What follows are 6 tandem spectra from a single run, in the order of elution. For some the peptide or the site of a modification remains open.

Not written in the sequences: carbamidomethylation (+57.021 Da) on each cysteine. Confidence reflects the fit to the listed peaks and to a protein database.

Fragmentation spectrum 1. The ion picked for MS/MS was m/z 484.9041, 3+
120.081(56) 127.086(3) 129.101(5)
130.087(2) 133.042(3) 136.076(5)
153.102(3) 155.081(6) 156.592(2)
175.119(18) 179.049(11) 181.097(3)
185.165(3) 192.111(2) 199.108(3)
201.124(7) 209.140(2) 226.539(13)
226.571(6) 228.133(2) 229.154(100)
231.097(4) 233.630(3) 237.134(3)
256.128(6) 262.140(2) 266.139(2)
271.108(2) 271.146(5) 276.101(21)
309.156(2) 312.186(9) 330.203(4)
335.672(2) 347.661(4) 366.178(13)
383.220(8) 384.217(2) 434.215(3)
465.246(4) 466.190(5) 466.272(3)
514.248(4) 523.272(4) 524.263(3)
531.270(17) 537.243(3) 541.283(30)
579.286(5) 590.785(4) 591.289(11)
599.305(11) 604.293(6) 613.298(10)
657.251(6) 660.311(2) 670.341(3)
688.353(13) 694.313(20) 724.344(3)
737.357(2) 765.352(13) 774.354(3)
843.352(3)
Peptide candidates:
- DIHVNDAFGTAHR - 0.50
- DLHVNDAFGTAHR - 0.50
Precursor neutral mass: 1451.690 Da
Annotated peaks (first sequence): 175.12 y1, 156.59 y2 2+, 192.11 y3 2+, 541.28 y5, 271.15 y5 2+, 688.35 y6, 366.18 b3, 465.25 b4, 579.29 b5, 694.31 b6, 347.66 b6 2+, 765.35 b7, 233.63 y4-H2O 2+, 523.27 y5-H2O, 524.26 y5-NH3, 262.14 y5-H2O 2+, 670.34 y6-H2O, 335.67 y6-H2O 2+, 201.12 a2, 737.36 a7, 209.14 internal-HV-CO, 237.13 internal-HV, 120.08 immonium F

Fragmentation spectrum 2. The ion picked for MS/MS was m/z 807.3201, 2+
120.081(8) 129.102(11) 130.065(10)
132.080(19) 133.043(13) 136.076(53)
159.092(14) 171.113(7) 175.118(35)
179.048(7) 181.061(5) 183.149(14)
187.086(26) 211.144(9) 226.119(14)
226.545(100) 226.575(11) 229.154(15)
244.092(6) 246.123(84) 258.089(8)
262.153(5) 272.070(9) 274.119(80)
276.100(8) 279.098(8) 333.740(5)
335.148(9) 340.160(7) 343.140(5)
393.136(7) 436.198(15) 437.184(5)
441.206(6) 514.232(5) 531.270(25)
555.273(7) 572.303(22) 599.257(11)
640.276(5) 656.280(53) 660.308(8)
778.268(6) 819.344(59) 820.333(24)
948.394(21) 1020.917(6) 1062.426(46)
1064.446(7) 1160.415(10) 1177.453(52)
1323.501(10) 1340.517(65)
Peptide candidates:
- SWYDNEYGYTCR - 0.99
Molecular formula: C71H92N18O24S
Protein match: Glyceraldehyde-3-phosphate dehydrogenase (gap, A0ABX5QUE6)
Location: 309-320
Precursor neutral mass: 1612.626 Da
Stretches of unproven order: S1-W2
Annotated peaks: 175.12 y1, 335.15 y2, 436.20 y3, 599.26 y4, 656.28 y5, 819.34 y6, 948.39 y7, 1062.43 y8, 1177.45 y9, 1340.52 y10, 274.12 b2, 437.18 b3, 1323.50 y10-NH3, 778.27 b6-NH3, 1160.42 b9-H2O, 246.12 a2, 244.09 internal-NE, 279.10 internal-YD, 393.14 internal-YDN, 133.04 immonium C(cam), 136.08 immonium Y, 159.09 immonium W

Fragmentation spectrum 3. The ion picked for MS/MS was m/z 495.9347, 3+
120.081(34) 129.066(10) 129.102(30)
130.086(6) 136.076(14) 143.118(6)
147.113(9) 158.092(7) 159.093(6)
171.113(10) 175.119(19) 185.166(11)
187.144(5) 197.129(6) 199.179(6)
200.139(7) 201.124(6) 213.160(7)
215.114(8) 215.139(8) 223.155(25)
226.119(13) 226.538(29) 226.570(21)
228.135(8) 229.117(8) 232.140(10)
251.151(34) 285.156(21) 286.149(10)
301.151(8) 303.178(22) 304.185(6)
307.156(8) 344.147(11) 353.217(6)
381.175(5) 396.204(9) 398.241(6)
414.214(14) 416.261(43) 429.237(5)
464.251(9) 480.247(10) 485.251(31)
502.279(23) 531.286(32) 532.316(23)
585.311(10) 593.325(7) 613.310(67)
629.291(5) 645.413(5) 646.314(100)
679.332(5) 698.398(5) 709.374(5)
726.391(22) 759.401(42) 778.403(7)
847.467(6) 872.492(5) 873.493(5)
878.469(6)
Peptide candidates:
- HIYAQIIDDIAGR at M+1 - 0.99
Molecular formula: C66H105N19O20
Protein match: Large ribosomal subunit protein uL18 (rplR, A0ABX5QRI0)
Location: 39-51
Precursor neutral mass: 1484.782 Da (M+1 peak)
Stretches of unproven order: H1-I2
Annotated peaks: 175.12 y1, 232.14 y2, 303.18 y3, 416.26 y4, 531.29 y5, 646.31 y6, 759.40 y7, 872.49 y8, 251.15 b2, 414.21 b3, 485.25 b4, 613.31 b5, 307.16 b5 2+, 726.39 b6, 158.09 y1-NH3, 215.11 y2-NH3, 286.15 y3-NH3, 629.29 y6-NH3, 396.20 b3-H2O, 709.37 b6-NH3, 223.16 a2, 585.31 a5, 698.40 a6, 129.07 internal-AG, 201.12 internal-ID-CO, 229.12 internal-ID, 344.15 internal-IDD, 136.08 immonium Y, 873.49 y8 M+1

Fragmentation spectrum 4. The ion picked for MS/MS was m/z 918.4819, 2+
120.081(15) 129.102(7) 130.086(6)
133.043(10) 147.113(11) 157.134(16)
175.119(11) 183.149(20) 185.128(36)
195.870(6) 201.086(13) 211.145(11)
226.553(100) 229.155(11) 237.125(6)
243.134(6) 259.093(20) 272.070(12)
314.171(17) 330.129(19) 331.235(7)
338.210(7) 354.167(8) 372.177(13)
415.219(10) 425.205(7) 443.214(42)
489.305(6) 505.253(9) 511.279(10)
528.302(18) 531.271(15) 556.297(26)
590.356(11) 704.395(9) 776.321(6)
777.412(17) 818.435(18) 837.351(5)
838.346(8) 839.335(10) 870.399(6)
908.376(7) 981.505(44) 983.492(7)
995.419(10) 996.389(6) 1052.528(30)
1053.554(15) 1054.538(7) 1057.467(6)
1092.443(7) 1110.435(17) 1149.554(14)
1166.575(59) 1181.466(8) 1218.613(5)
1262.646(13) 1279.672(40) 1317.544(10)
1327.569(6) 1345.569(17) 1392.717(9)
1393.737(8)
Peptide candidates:
- LAEELLNAYNNTGTAIK at M+1 - 0.99
Molecular formula: C80H131N21O28
Protein match: Small ribosomal subunit protein uS7 (rpsG, A0ABX5QRV2)
Location: 119-135
Precursor neutral mass: 1834.949 Da (M+1 peak)
Stretches of unproven order: L1-A2, G13-T14, A15-I16
Annotated peaks: 147.11 y1, 331.24 y3, 489.31 y5, 590.36 y6, 704.40 y7, 818.44 y8, 981.51 y9, 1052.53 y10, 1166.58 y11, 1279.67 y12, 185.13 b2, 314.17 b3, 443.21 b4, 556.30 b5, 129.10 y1-H2O, 130.09 y1-NH3, 1149.55 y11-NH3, 1262.65 y12-NH3, 425.21 b4-H2O, 157.13 a2, 415.22 a4, 528.30 a5, 201.09 internal-AE, 243.13 internal-EL, 259.09 internal-EE, 330.13 internal-AEE, 354.17 internal-EEL-H2O, 372.18 internal-EEL

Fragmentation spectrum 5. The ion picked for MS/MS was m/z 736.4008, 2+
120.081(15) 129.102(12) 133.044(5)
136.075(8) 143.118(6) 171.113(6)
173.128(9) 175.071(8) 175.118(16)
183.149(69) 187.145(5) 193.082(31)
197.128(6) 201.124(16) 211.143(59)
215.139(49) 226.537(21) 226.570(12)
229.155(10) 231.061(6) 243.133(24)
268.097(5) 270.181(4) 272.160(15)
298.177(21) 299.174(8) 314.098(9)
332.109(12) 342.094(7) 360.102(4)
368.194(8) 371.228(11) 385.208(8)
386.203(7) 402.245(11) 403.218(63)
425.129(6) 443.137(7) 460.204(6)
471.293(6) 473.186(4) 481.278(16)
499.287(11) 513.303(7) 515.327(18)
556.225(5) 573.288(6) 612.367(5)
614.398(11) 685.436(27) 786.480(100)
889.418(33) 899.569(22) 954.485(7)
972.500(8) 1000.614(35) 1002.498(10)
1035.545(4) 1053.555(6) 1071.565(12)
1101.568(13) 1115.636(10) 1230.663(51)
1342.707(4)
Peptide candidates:
- SIAVVIPYYGYAR - 0.85
- another sequence or form - 0.15
Molecular formula: C71H106N16O18
Protein match: Ribose-phosphate pyrophosphokinase (prs, A0ABX5QQ29)
Location: 88-100
Precursor neutral mass: 1470.787 Da
Stretches of unproven order: S1-I2, P7-A12
Annotated peaks: 175.12 y1, 889.42 y7, 1002.50 y8, 1101.57 y9, 201.12 b2, 272.16 b3, 371.23 b4, 173.13 a2, 136.08 immonium Y

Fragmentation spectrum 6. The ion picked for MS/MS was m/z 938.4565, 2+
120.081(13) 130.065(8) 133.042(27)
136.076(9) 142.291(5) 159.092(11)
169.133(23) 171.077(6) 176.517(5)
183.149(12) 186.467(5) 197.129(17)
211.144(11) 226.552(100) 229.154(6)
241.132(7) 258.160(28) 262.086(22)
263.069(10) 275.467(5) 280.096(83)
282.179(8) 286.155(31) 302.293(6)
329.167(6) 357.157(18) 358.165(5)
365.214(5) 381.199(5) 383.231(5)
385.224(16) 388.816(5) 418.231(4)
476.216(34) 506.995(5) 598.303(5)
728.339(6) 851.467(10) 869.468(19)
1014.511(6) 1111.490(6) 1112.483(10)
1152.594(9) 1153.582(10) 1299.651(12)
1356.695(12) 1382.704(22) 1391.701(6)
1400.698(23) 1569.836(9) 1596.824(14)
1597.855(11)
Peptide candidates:
- WVVLFSHPADFTPVCT - 0.90
Molecular formula: C89H126N20O23S
Protein match: Peroxiredoxin (CBS1_06530, A0AAE5XBZ0)
Location: 32-47
Precursor neutral mass: 1874.898 Da
Stretches of unproven order: W1-V2, L4-H7, P8-D10, P13-V14, C15-T16
Annotated peaks: 280.10 y2, 476.22 y4, 286.16 b2, 385.22 b3, 869.47 b7, 1152.59 b10, 1299.65 b11, 1400.70 b12, 1596.82 b14, 262.09 y2-H2O, 851.47 b7-H2O, 1382.70 b12-H2O, 258.16 a2, 169.13 internal-PV-CO, 197.13 internal-PV, 357.16 internal-PVC, 120.08 immonium F, 133.04 immonium C(cam), 159.09 immonium W

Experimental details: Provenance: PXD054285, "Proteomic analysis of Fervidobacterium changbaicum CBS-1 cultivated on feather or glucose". The material is from Fervidobacterium changbaicum. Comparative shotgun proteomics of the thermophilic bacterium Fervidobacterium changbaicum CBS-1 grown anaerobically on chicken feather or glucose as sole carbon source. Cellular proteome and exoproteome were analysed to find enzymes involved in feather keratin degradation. Sample conditions: strain: CBS-1; genome: CP026721. The peptides result from digestion with trypsin. MS used: Orbitrap Exploris 480.